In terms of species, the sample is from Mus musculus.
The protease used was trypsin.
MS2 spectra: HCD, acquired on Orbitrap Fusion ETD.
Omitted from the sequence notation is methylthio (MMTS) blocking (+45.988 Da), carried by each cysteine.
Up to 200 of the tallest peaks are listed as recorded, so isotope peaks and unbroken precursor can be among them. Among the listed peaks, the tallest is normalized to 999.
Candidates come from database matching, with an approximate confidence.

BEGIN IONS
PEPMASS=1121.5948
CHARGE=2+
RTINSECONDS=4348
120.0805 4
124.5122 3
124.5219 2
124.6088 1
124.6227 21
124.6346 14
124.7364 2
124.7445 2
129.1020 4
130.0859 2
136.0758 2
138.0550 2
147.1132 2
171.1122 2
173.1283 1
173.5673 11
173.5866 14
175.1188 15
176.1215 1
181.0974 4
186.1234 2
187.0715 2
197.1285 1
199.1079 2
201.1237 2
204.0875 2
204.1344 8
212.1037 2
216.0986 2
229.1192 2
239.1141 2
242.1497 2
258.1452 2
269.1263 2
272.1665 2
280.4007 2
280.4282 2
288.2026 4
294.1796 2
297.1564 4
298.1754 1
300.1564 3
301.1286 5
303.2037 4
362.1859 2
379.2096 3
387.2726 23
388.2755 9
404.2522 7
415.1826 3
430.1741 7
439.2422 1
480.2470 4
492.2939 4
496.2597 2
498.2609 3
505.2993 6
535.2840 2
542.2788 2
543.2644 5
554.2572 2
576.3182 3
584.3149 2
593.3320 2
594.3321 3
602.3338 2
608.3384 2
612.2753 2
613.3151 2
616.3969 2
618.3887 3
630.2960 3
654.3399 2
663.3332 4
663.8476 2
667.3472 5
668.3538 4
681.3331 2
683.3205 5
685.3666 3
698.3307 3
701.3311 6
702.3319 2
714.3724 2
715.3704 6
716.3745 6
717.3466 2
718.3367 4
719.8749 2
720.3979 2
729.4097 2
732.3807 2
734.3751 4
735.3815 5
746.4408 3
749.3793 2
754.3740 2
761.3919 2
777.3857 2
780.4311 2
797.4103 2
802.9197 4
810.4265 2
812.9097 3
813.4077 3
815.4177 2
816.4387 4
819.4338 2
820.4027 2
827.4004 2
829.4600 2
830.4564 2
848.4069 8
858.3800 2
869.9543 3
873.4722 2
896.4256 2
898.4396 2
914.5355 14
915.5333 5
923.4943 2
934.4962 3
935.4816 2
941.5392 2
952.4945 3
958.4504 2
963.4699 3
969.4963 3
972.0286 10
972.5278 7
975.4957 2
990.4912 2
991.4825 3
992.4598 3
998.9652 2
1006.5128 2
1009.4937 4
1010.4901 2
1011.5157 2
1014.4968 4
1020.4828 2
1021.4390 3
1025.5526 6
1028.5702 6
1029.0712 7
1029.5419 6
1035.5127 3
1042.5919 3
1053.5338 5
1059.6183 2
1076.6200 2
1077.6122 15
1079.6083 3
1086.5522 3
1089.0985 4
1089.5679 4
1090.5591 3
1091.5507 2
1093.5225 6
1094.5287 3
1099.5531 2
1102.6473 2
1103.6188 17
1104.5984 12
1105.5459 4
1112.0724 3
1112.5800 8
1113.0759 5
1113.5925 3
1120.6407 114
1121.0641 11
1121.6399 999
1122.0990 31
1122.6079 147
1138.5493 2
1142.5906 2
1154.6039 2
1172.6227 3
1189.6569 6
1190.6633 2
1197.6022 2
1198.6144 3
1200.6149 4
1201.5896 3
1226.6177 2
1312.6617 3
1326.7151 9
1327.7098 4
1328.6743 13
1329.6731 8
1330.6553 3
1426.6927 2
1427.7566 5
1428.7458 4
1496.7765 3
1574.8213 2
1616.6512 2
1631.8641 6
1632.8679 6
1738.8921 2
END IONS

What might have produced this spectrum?
ADLPTLGFTHFQPAQLTTVGK
Reliability: confident, 99%

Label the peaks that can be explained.
120.0805 F immonium, 129.1020 y1-H2O+, 130.0859 y1-NH3+, 147.1132 y1+, 186.1234 y2-H2O+, 187.0715 b2+, 204.1344 y2+, 258.1452 internal TVG, 272.1665 a3+, 297.1564 internal QPA, 300.1564 b3+, 303.2037 y3+, 404.2522 y4+, 480.2470 b5-H2O+, 498.2609 b5+, 505.2993 y5+, 593.3320 b6-H2O+, 618.3887 y6+, 729.4097 y7-NH3+, 746.4408 y7+, 797.4103 b8-H2O+, 812.9097 b15++, 813.4077 b15++ M+1, 815.4177 b8+, 816.4387 y15++, 914.5355 y9+, 915.5333 y9+ M+1, 923.4943 y17++, 972.0286 y18++, 972.5278 y18++ M+1, 1011.5157 b19-NH3++, 1025.5526 y10-NH3+, 1028.5702 y19++, 1029.0712 y19++ M+1, 1035.5127 b10-H2O+, 1042.5919 y10+, 1053.5338 b10+, 1112.5800 parent-H2O++, 1113.0759 parent-H2O++ M+1, 1172.6227 y11-NH3+, 1189.6569 y11+, 1190.6633 y11+ M+1, 1200.6149 b11+, 1326.7151 y12+, 1327.7098 y12+ M+1, 1328.6743 b12+, 1329.6731 b12+ M+1, 1427.7566 y13+, 1496.7765 b14+, 1574.8213 y14+, 1631.8641 y15+, 1632.8679 y15+ M+1

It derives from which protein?
Adenylosuccinate lyase (Adsl, P54822), residues 150 to 170.

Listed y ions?
y1, y2, y3, y4, y5, y6, y7, y9, y10, y11, y12, y13, y14, y15, y17, y18 and y19.

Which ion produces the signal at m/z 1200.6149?
The annotation at m/z 1200.6149 is b11+, which stands for the first 11 residues (ADLPTLGFTHF), charge 1+.

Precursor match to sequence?
We calculate m/z 1121.5970, so the error is -1.9 ppm.